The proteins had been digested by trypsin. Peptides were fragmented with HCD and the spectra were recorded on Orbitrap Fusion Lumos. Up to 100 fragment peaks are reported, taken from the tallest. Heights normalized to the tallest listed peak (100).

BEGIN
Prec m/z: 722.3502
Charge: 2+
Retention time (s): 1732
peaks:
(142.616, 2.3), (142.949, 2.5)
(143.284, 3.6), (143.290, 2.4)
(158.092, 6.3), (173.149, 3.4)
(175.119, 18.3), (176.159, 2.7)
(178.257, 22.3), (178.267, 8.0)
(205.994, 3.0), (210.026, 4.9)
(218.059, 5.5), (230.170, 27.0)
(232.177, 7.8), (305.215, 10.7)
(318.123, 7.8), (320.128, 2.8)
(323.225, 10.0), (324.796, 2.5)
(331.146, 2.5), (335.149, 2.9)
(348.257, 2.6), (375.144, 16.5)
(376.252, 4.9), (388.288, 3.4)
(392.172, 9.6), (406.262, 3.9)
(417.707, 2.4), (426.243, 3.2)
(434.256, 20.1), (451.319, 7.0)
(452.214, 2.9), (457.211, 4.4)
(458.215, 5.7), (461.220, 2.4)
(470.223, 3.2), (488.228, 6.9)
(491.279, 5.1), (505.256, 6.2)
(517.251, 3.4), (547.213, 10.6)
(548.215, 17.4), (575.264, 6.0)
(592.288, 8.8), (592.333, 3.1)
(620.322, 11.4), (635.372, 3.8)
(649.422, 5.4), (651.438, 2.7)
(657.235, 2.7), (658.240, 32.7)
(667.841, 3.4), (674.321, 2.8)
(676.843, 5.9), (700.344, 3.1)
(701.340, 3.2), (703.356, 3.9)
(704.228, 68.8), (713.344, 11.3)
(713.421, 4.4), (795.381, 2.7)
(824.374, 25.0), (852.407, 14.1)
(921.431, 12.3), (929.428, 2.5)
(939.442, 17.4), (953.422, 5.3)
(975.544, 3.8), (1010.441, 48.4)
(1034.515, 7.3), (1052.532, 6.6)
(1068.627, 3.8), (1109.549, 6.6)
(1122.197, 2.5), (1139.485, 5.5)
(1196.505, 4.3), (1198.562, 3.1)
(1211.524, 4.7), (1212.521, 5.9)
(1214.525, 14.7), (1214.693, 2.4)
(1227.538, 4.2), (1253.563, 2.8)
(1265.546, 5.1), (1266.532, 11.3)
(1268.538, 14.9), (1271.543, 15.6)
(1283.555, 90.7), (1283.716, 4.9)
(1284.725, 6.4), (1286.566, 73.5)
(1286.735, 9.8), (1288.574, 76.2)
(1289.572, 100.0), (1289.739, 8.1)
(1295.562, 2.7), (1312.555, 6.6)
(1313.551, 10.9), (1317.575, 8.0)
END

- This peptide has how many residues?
  Residue count: 10.

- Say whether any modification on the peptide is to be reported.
  Yep: a TMTpro tag on the N-terminus and carbamidomethylation on C9.

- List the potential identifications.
  1. (+304.21)-EGETMSLGC(+57.02)R 0.99

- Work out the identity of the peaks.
  y1-17 158.092, y1 175.119, tag ion 305.215, y2-17 318.123, TMS internal 320.128, LGC(+57.02) internal 331.146, y2 335.149, y3-17 375.144, y3 392.172, a1 406.262, b1 434.256, y4-17 488.228, b2 491.279, y4 505.256, y5-17 575.264, y5 592.288, a3 592.333, b3 620.322, b4-18 703.356, prec-18^2+ 713.344, y7 824.374, b5 852.407, b6-18 921.431, b6 939.442, y8 953.422, y9 1010.441, b7-18 1034.515, b7 1052.532, b8 1109.549

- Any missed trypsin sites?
  Zero.